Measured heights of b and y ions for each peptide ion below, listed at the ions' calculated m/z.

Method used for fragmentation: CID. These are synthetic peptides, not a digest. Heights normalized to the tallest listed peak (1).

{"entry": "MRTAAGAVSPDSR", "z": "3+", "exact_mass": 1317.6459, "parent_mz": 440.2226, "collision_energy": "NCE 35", "moz": [131.579, 175.119, 189.093, 195.102, 230.620, 237.619, 262.151, 266.139, 281.135, 288.149, 294.650, 330.168, 330.669, 366.188, 377.178, 379.703, 389.197, 394.698, 423.219, 430.217, 460.234, 471.745, 474.231, 516.259, 529.258, 531.271, 561.263, 572.774, 588.292, 594.310, 659.329, 660.331, 731.368, 758.398, 788.390, 845.430, 942.483], "int": [0.01, 0.02, 0.01, 0.01, 0.01, 0.21, 0.11, 0.01, 0.47, 0.01, 0.01, 0.15, 0.27, 0.20, 0.06, 0.79, 0.02, 0.03, 1.00, 0.01, 0.01, 0.01, 0.70, 0.01, 0.07, 0.04, 0.84, 0.02, 0.03, 0.01, 0.32, 0.22, 0.01, 0.20, 0.01, 0.04, 0.01], "annotation": ["y2 2+", "y1", "y3 2+", "b3 2+", "b4 2+", "y4 2+", "y2", "b5 2+", "y5 2+", "b2", "b6 2+", "b7 2+", "y6 2+", "y7 2+", "y3", "b8 2+", "b3", "y8 2+", "b9 2+", "y9 2+", "b4", "b10 2+", "y4", "y11 2+", "b11 2+", "b5", "y5", "b12 2+", "b6", "y12 2+", "b7", "y6", "y7", "b8", "y8", "b9", "b10"]}

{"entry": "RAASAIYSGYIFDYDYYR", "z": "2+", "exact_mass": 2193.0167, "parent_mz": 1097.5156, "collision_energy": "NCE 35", "moz": [338.182, 386.215, 439.230, 457.252, 501.246, 570.336, 577.304, 616.273, 659.293, 687.804, 708.351, 731.320, 733.399, 779.336, 820.431, 847.396, 869.393, 877.453, 894.363, 904.912, 948.428, 983.947, 1010.460, 1040.516, 1041.431, 1153.600, 1154.515, 1300.668, 1317.579, 1374.600, 1415.695, 1461.632, 1578.759, 1624.695, 1693.786, 1737.780, 1808.817, 1856.849, 1895.849, 1966.886], "int": [0.01, 0.01, 0.01, 0.02, 0.52, 0.03, 0.01, 0.02, 0.01, 0.01, 0.01, 0.01, 0.04, 0.85, 0.03, 0.01, 0.01, 0.05, 0.04, 0.01, 0.01, 0.01, 0.01, 0.07, 0.06, 0.08, 0.06, 0.07, 0.04, 0.04, 1.00, 0.05, 0.02, 0.05, 0.52, 0.02, 0.01, 0.03, 0.01, 0.01], "annotation": ["y2", "b4", "b9 2+", "b5", "y3", "b6", "b11 2+", "y4", "y9 2+", "y10 2+", "b13 2+", "y11 2+", "b7", "y5", "b8", "b15 2+", "y13 2+", "b9", "y6", "y14 2+", "y15 2+", "y16 2+", "b17 2+", "b10", "y7", "b11", "y8", "b12", "y9", "y10", "b13", "y11", "b14", "y12", "b15", "y13", "y14", "b16", "y15", "y16"]}

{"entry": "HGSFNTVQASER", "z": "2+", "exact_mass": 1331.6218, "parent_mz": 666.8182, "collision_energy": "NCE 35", "moz": [195.088, 282.120, 304.162, 345.182, 372.177, 391.194, 429.188, 436.206, 452.728, 462.231, 515.241, 526.262, 543.231, 569.778, 579.762, 590.289, 598.289, 644.279, 689.358, 743.347, 790.405, 871.406, 904.448, 942.443, 1029.475, 1051.517, 1138.549, 1158.517, 1195.570], "int": [0.24, 0.05, 0.03, 0.01, 0.01, 0.11, 0.10, 0.01, 0.02, 0.20, 0.03, 0.07, 0.16, 0.02, 0.03, 0.45, 0.07, 0.32, 0.29, 0.18, 0.37, 0.13, 0.52, 0.10, 0.04, 0.49, 1.00, 0.14, 0.76], "annotation": ["b2", "b3", "y2", "y6 2+", "b7 2+", "y3", "b4", "b8 2+", "y8 2+", "y4", "b10 2+", "y9 2+", "b5", "y10 2+", "b11 2+", "y5", "y11 2+", "b6", "y6", "b7", "y7", "b8", "y8", "b9", "b10", "y9", "y10", "b11", "y11"]}

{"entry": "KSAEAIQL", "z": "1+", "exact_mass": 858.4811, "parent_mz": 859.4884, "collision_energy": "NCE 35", "moz": [260.160, 287.171, 373.245, 416.214, 444.282, 487.251, 573.324, 600.335, 644.361, 728.394, 731.393], "int": [0.01, 0.01, 0.01, 0.08, 0.04, 0.16, 0.02, 1.00, 0.02, 0.50, 0.03], "annotation": ["y2", "b3", "y3", "b4", "y4", "b5", "y5", "b6", "y6", "b7", "y7"]}

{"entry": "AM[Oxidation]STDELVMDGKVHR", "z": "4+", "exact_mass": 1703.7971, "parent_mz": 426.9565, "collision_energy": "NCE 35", "moz": [137.754, 175.119, 180.452, 199.459, 206.127, 219.080, 270.174, 281.482, 298.685, 306.112, 312.178, 314.504, 356.198, 395.213, 407.159, 411.246, 421.719, 433.556, 467.238, 471.253, 496.249, 510.902, 522.186, 527.795, 539.341, 545.261, 592.316, 596.363, 647.786, 649.830, 651.229, 697.321, 700.354, 711.390, 764.313, 817.387, 863.382], "int": [0.01, 0.04, 0.01, 0.01, 0.01, 0.02, 0.01, 0.04, 0.20, 0.01, 0.03, 0.19, 0.09, 0.03, 0.10, 0.09, 0.01, 0.01, 0.01, 1.00, 0.14, 0.04, 0.08, 0.16, 0.03, 0.02, 0.05, 0.03, 0.04, 0.02, 0.24, 0.01, 0.01, 0.02, 0.12, 0.01, 0.01], "annotation": ["y3 3+", "y1", "y4 3+", "y5 3+", "y3 2+", "b2", "y4 2+", "y7 3+", "y5 2+", "b3", "y2", "y8 3+", "y6 2+", "y10 3+", "b4", "y3", "y7 2+", "y11 3+", "y12 3+", "y8 2+", "y13 3+", "b14 3+", "b5", "y9 2+", "y4", "y14 3+", "y10 2+", "y5", "b12 2+", "y11 2+", "b6", "b13 2+", "y12 2+", "y6", "b7", "y14 2+", "b8"]}